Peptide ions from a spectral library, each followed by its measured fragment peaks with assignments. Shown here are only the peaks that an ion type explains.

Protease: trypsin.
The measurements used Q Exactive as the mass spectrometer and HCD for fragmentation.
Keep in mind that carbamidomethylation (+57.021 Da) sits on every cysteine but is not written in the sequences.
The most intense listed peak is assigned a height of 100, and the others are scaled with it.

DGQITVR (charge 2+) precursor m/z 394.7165
72.082:50.4 <immonium V>
74.061:4.1 <immonium T>
84.045:22.3 <immonium Q-NH3>
86.097:32.8 <immonium L/I>
88.040:23.8 <a1>
101.071:82.5 <immonium Q>
145.061:22.0 <a2>
155.045:4.3 <b2-H2O>
158.093:3.3 <y1-NH3>
173.056:35.2 <b2>
175.119:72.1 <y1>
274.188:21.4 <y2>
283.103:16.7 <b3-H2O>
299.688:20.6 <y5-H2O^2+>
301.114:35.9 <b3>
375.235:98.0 <y3>
488.319:100.0 <y4>
599.350:12.8 <y5-NH3>
616.376:6.3 <y5>
Reliability: almost certain, 99%

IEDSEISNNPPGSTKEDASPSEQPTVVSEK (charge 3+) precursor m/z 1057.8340
243.134:9.7 <b2>
330.165:4.2 <a3>
332.108:4.3 <internal-EDS>
358.160:9.2 <b3>
363.188:13.5 <y3>
445.191:6.5 <b4>
461.150:5.4 <internal-EDSE>
462.255:10.7 <y4>
556.223:10.7 <b5-H2O>
574.234:20.6 <b5>
600.809:21.1 <y11^2+>
644.323:4.5 <y12^2+>
659.325:4.6 <a6>
687.321:11.8 <b6>
759.424:24.3 <y7>
887.471:10.9 <y8>
934.418:4.8 <b18-NH3^2+>
977.438:4.6 <b19-H2O^2+>
984.438:6.3 <b9-H2O>
985.411:15.3 <b9-NH3>
986.432:8.5 <b19^2+>
1002.432:20.1 <b9>
1037.003:17.5 <y20^2+>
1052.162:5.1 <precursor-NH3^3+>
1076.514:7.8 <y21-H2O^2+>
1085.528:100.0 <y21^2+>
1103.553:5.4 <y10>
1142.548:15.0 <y22^2+>
1199.566:10.7 <y23^2+>
1200.606:49.4 <y11>
1243.093:36.2 <y24^2+>
1287.641:15.0 <y12>
1299.634:12.6 <y25^2+>
1358.683:11.0 <y13>
1407.668:4.8 <y27^2+>
1465.175:10.2 <y28^2+>
1473.706:4.8 <y14>
1971.887:7.6 <b19>
Reliability: almost certain, 99%